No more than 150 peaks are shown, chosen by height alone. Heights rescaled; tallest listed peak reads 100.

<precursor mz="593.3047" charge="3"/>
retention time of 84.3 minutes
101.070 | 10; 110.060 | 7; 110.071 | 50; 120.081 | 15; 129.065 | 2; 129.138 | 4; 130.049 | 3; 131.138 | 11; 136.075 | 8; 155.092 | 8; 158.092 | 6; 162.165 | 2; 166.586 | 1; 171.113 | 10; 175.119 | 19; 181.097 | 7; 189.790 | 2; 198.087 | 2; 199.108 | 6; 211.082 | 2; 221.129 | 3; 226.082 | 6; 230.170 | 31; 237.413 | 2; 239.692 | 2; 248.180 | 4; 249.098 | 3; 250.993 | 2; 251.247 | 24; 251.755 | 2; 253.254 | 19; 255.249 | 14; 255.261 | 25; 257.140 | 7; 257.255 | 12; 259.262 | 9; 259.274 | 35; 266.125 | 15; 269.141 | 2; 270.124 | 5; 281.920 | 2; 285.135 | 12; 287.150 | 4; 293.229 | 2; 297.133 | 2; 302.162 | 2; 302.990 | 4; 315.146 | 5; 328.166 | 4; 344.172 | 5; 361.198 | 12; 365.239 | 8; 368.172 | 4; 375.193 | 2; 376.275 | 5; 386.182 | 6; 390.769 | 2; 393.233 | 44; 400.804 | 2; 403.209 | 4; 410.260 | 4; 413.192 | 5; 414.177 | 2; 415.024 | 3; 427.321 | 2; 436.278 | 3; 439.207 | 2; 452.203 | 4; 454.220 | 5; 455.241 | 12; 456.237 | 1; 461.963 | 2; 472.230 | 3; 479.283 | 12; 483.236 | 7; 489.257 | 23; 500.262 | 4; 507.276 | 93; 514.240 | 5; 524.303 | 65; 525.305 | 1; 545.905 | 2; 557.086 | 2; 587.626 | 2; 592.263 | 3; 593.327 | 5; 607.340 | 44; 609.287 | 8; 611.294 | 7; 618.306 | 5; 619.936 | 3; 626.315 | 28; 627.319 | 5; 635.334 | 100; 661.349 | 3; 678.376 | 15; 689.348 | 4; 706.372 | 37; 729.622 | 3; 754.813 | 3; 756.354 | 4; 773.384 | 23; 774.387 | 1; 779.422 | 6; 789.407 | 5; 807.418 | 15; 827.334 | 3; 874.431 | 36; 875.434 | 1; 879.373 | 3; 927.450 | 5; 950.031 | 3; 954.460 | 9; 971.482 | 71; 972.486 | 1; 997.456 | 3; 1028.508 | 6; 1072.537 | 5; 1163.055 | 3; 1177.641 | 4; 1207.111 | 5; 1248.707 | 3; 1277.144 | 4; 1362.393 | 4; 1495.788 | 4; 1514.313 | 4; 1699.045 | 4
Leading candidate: (+229.16)-YNQATPTFHQWR
Chance of being right: 99%
Molecular formula: C79[13C]4H117N22[15N]O21
Calculated mass: 1776.8899 Da
Matched intensity: 68%
Backbone bonds with an ion: 11 of 11
Protein match: Enabled (MGAL_10B029525, A0A8B6FUH7)
Protein positions: 77-88
Precursor neutral mass: 1776.892 Da
Order taken from the database: none
Ions assigned: 635.334 b_3 | 507.276 b_2 | 971.482 y_7 | 110.071 immonium H | 393.233 b_1 | 607.340 a_3 | 706.372 b_4 | 874.431 y_6 | 230.170 intact tag | 626.315 y_4 | 489.257 y_3 | 773.384 y_5 | 175.119 y_1 | 678.376 a_4 | 266.125 int. HQ | 120.081 immonium F | 807.418 b_5 | 361.198 y_2 | 479.283 a_2 | 285.135 int. FH | 131.138 reporter | 101.070 immonium Q | 171.113 int. TP-CO | 954.460 y_7-NH3 | 365.239 a_1 | 609.287 y_4-NH3 | 136.075 immonium Y | 483.236 int. PTFH | 611.294 int. PTFHQ | 181.097 int. TP-H2O | 257.140 int. FH-CO | 386.182 int. TFH | 158.092 y_1-NH3 | 779.422 a_5 | 199.108 int. TP | 514.240 int. TFHQ | 618.306 b_3-NH3 | 344.172 y_2-NH3 | 627.319 y_4 13C | 413.192 int. FHQ | 1072.537 y_8 | 315.146 int. QW | 789.407 b_5-H2O | 129.138 reporter | 756.354 y_5-NH3 | 689.348 b_4-NH3 | 368.172 int. TFH-H2O | 287.150 int. QW-CO | 452.203 int. HQW | 472.230 y_3-NH3 | 587.626 parent-NH3³⁺ | 774.387 y_5 13C | 972.486 y_7 13C | 875.434 y_6 13C

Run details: Taxonomy: Mytilus galloprovincialis. The sample: run type: fraction series; material: hemocytes; tmt mix: 5 control and 5 Vibrio splendidus infected pools; fraction: high pH fraction 6. Protein digestion was performed with trypsin. Recorded on LTQ Orbitrap Elite.